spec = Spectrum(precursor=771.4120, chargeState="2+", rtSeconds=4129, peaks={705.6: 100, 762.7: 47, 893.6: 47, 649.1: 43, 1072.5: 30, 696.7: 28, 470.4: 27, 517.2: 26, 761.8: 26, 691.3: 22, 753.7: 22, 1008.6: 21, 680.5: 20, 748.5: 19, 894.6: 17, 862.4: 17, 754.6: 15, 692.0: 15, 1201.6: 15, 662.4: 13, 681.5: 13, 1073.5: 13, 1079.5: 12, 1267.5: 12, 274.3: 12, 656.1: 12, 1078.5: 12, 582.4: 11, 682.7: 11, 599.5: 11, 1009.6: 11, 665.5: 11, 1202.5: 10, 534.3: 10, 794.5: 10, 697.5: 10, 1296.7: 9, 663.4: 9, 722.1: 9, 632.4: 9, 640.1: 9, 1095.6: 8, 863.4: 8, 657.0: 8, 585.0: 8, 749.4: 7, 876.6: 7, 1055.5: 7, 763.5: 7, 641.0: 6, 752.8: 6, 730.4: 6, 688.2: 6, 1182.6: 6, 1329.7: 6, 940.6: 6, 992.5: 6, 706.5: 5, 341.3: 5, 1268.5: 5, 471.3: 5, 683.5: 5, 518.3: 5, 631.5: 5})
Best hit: VLKEPLNVDSSNIN
Reliability: near certain, 99%
Mods: none
Elemental formula: C66H112N18O24
Precursor mass error: -0.2 ppm
Matched intensity: 65%
Backbone bonds with an ion: 12 of 13
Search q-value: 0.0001
Assignments:
b3+: 341.3
b4+: 470.4
b4+ isotope: 471.3
y5-NH3+: 517.2
y5-NH3+ isotope: 518.3
y5+: 534.3
y6+ or b12++: 649.1
b6-H2O+: 662.4
y12++: 665.5
b6+: 680.5
b13++: 705.6
y13++: 722.1
y7-H2O+: 730.4
y7+: 748.5
y7+ isotope: 749.4
p-H2O++: 762.7
b7+: 794.5
y8+: 862.4
y8+ isotope: 863.4
b8-NH3+: 876.6
b8+: 893.6
b8+ isotope: 894.6
b9+: 1008.6
b9+ isotope: 1009.6
y10-NH3+: 1055.5
y10+: 1072.5
y10+ isotope: 1073.5
b10-NH3+: 1078.5
b10+: 1095.6
b11+: 1182.6
y11+: 1201.6
y11+ isotope: 1202.5
b12+: 1296.7
y12+: 1329.7

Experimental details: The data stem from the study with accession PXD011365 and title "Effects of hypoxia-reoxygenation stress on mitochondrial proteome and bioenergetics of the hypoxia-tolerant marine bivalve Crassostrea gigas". The sample is from Magallana gigas. Recorded for this sample: material: gill mitochondria; extract: phosphoprotein-enriched mitochondrial proteins. Cleavage enzyme: trypsin. Fragment ions were generated by CID. Fragment masses are of low resolution, good to about 0.5 m/z.